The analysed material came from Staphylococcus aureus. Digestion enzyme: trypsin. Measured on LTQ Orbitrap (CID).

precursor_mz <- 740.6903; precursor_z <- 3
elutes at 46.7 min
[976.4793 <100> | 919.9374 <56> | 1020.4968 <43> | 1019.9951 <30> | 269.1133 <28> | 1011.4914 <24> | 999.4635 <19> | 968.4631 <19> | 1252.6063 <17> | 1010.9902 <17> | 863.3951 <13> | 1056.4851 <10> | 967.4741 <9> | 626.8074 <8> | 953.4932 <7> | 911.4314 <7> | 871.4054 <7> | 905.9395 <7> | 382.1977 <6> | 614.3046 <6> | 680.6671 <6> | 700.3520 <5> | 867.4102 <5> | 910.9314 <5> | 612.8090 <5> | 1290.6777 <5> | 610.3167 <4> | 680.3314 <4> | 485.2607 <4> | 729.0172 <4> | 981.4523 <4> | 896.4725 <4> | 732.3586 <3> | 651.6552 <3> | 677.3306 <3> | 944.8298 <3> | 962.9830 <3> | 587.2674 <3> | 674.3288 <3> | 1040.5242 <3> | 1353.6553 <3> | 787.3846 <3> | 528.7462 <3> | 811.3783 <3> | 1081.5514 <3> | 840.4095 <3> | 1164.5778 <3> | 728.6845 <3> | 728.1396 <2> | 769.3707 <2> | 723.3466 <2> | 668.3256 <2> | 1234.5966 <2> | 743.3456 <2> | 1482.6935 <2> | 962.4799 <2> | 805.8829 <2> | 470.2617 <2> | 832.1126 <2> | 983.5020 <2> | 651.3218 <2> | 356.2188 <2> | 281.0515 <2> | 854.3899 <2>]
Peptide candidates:
* ELLEEEQQGPVTEQDIISY | 0.99
Mods: none | Elemental formula: C96H150N22O38 | Monoisotopic mass: 2219.0481 Da | Backbone bonds with an ion: 12 of 18 | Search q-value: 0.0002 | From protein: Pyruvate carboxylase (pycA, A0A0H3JRU9) | Residues: 960-978 | Species: Staphylococcus aureus | Precursor neutral mass: 2219.049 Da
Annotation: 269.1133 is y2 | 382.1977 is y3 | 867.4102 is y7 | 968.4631 is y8 | 1164.5778 is y10 | 356.2188 is b3 | 485.2607 is b4 | 614.3046 is b5 | 743.3456 is b6 | 871.4054 is b7 | 999.4635 is b8 | 1056.4851 is b9 | 1252.6063 is b11 | 1353.6553 is b12 | 1482.6935 is b13 | 981.4523 is b8-H2O | 1234.5966 is b11-H2O | 470.2617 is internal QDII